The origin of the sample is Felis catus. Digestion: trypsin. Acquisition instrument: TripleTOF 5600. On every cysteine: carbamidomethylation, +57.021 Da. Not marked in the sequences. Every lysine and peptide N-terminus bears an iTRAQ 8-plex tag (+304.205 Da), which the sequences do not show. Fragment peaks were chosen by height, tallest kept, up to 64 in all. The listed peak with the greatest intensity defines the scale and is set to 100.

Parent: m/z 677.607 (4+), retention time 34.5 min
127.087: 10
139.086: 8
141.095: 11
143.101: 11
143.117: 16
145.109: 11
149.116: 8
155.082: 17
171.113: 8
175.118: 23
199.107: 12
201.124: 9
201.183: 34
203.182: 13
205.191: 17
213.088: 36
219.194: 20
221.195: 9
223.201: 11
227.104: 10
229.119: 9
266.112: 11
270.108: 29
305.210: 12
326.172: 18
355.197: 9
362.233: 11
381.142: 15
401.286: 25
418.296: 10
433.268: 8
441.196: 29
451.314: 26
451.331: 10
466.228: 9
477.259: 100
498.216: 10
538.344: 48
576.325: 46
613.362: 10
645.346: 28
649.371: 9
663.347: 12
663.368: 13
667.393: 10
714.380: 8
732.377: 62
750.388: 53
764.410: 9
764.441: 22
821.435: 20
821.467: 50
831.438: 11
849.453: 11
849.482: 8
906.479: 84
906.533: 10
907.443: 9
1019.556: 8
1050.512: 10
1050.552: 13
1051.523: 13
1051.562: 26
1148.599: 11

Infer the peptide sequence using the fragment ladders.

Precursor: m/z 677.607; charge: 4+; neutral mass: 2706.399 Da.

y series, C-terminal residue first, counted from water plus a proton (19.018):
y1 451.314: +432.296 = K(+304.21)
y2 538.344: +87.030 = S
y3 667.393: +129.049 = E
y4 764.441: +97.048 = P
y5 821.467: +57.026 = G
What is left from the last y ion to MH+: 1885.94 = residues not identified by this step

b fragments, read from the N-terminus, starting with one proton (1.007):
b1 362.233: +361.226 = G with the terminal +304.21
b2 477.259: +115.026 = D
b3 576.325: +99.066 = V
b4 663.368: +87.043 = S
b5 750.388: +87.020 = S
b6 849.453: +99.065 = V
b7 906.479: +57.026 = G
b8 1019.556: +113.077 = L/I
b9 1148.599: +129.043 = E

Between the cleavages of b 1148.599 and y 821.467, by the precursor mass: 738.35 = residues not identified by this step

What the steps support is GDVSSVGLE<738.35>GPESK; they leave the rest open. Any L could be I.

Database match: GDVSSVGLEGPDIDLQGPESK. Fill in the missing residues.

738.35: GPDIDLQ, 738.355 by calculation
Total: 2706.417 Da calculated, 2706.399 Da from the precursor.

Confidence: 99%
Identified fragments:
477.259: b2
906.479: b7
732.377: b5-18
750.388: b5
821.467: y5
538.344: y2
576.325: b3
270.108: int GPD
441.196: int PDID
645.346: b4-18
451.314: y1
764.441: y4
326.172: int PDI
155.082: int GP
143.117: int GL-28
663.368: b4
305.210: tag ion
831.438: b6-18
362.233: b1
849.453: b6
1148.599: b9
127.087: int GP-28
667.393: y3
649.371: y3-18
171.113: int GL
1019.556: b8